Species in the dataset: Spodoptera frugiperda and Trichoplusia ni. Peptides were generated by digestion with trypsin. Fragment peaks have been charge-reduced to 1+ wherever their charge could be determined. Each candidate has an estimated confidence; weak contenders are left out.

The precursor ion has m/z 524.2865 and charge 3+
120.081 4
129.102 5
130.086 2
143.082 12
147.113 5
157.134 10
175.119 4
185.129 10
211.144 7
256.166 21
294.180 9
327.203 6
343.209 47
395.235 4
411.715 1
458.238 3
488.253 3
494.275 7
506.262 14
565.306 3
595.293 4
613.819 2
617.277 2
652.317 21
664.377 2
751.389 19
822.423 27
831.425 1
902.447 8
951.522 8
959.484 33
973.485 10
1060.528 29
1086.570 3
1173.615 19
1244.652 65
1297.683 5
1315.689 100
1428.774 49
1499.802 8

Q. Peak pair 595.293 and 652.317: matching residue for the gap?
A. It works out to 57.024, which fits glycine (G) (residue mass 57.021).

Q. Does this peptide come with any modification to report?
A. No modifications to list.

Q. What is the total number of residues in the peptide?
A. Number of residues: 16.

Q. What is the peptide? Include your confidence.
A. AALAALTHAVGHDPAR (0.99)

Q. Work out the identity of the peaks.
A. b2 (143.082) | internal-AL-CO (157.134) | y1 (175.119) | internal-AL (185.129) | b3 (256.166) | b4 (327.203) | y3 (343.209) | y8++ (411.715) | y4 (458.238) | y5 (595.293) | y12-H2O++ (613.819) | y6 (652.317) | y7 (751.389) | y8 (822.423) | y9 (959.484) | y10 (1060.528) | y11 (1173.615) | y12 (1244.652) | y13-H2O (1297.683) | y13 (1315.689) | y14 (1428.774) | y15 (1499.802)

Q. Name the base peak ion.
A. The ion y13 gives the peak at m/z 1315.689; it corresponds to the last 13 residues (AALTHAVGHDPAR), charge 1+.

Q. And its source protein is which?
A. Hypoxia up-regulated protein 1 (LOC113508064, A0A7E5X2D5, Trichoplusia ni), residues 382 to 397.

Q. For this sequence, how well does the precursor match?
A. Error in ppm: +0.1 (calculated m/z 524.2865).